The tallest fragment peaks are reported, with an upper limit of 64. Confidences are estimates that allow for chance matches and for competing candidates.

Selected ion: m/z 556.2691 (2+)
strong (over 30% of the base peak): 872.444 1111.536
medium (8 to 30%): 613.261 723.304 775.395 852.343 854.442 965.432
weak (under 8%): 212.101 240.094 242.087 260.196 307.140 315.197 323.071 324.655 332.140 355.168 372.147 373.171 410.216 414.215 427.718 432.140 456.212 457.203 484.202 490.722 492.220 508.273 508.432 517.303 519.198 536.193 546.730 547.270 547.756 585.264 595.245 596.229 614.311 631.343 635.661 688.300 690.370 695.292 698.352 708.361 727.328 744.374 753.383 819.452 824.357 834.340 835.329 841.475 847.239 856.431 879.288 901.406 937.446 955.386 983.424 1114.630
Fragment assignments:
y2: 260.196
y4: 517.303
y5: 631.343
y7: 775.395
y8: 872.444
b2: 240.094
b6: 595.245
b7: 723.304
b8: 852.343
b9: 965.432
y5-17: 614.311
y8-18: 854.442
y8-18^2+: 427.718
b8-18: 834.340
b8-17: 835.329
a2: 212.101
a8: 824.357
p-18^2+: 547.270
p-17^2+: 547.756
p: 1111.536
What it could be: {"QE[Dehydrated]PGSNQEIK": "90%"}
Calculated mass: 1110.5306 Da
Precursor mass error: -6.2 ppm
Share of listed intensity explained: 72%
Backbone bonds with an ion: 7 of 9
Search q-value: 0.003
Precursor neutral mass: 1110.524 Da
Order not fixed by the main ion series: Q1-E2, G4-S5

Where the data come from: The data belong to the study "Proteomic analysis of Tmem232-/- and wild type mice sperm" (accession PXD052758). Source organism: Mus musculus. Recorded for this sample: material: sperm from caudal epididymis; time: 8 weeks old; multiplexed genotypes: Tmem232 knockout and wild type. The proteins had been digested by trypsin. What were the spectra measured on? timsTOF Pro. Charge deconvolution was applied to those fragments whose charge was readable.